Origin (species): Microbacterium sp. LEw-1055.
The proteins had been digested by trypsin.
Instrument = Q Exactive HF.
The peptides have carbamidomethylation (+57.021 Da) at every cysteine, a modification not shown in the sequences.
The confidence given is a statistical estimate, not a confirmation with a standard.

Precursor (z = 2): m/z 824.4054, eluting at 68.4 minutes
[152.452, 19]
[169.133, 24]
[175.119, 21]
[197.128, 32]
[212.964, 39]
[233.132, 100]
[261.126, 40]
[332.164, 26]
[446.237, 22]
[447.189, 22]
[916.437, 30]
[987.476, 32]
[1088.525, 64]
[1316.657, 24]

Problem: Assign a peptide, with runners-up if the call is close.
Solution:
#1 M(ox)LADLTAGAVQDAEAR	near certain

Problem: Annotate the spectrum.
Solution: 175.119 y1, 197.128 b2-CH4SO, 233.132 a2, 261.126 b2, 332.164 b3, 446.237 y4, 447.189 b4, 916.437 y9, 987.476 y10, 1088.525 y11, 1316.657 y13

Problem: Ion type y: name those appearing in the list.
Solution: y1, y4, y9, y10, y11 and y13.

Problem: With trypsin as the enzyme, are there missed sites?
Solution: Zero.

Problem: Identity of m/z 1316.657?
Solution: Peak m/z 1316.657 -> y13: the last 13 residues (DLTAGAVQDAEAR), charge 1+.

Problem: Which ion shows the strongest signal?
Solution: It is a2 at m/z 233.132: the first 2 residues (ML), charge 1+, minus CO.